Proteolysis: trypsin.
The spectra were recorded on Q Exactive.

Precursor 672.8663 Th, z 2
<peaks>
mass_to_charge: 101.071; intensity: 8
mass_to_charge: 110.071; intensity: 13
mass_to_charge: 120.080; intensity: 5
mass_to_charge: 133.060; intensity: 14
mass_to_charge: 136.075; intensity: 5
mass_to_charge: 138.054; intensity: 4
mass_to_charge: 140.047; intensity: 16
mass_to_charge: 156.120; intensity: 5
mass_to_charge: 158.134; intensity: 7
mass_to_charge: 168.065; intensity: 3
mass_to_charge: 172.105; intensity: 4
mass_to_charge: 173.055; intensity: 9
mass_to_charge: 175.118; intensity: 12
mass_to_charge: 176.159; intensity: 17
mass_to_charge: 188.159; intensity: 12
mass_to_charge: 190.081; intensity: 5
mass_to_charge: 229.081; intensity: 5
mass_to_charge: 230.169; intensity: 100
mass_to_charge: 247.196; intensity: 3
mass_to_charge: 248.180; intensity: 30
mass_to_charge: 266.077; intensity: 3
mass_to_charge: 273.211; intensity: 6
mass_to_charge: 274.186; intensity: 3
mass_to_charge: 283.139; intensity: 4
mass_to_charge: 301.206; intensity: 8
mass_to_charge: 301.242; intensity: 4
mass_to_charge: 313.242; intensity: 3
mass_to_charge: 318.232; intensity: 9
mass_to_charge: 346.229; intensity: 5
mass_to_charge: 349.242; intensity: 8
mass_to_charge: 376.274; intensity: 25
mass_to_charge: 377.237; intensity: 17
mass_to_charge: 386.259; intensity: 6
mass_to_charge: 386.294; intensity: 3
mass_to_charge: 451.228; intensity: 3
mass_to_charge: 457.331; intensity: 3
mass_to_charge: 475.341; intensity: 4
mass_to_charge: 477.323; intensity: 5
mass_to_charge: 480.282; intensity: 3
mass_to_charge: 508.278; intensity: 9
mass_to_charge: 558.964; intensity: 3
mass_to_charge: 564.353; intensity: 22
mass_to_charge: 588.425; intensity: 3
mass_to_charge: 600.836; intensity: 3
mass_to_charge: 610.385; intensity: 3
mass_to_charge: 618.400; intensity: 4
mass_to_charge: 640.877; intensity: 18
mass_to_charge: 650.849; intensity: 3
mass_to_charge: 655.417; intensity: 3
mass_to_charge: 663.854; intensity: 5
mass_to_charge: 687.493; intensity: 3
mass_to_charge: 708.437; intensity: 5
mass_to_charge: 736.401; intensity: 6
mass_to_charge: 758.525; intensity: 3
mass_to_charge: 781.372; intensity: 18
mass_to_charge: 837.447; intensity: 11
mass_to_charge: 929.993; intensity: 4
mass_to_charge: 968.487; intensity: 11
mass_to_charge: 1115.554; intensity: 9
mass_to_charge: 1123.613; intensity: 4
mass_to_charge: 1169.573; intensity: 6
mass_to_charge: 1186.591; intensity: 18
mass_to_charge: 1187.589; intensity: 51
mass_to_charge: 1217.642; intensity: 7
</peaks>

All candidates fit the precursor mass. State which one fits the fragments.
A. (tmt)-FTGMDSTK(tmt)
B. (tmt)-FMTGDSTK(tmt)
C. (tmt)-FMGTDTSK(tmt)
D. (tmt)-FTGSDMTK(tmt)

B - (tmt)-FMTGDSTK(tmt).

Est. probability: 0.99
Matched peaks: 120.080 is imm. F, 230.169 is whole tag, 349.242 is a1+, 376.274 is y1+, 377.237 is b1+, 477.323 is y2+, 480.282 is a2+, 508.278 is b2+, 564.353 is y3+, 663.854 is precursor-H2O++, 736.401 is y5+, 781.372 is b5+, 837.447 is y6+, 968.487 is y7+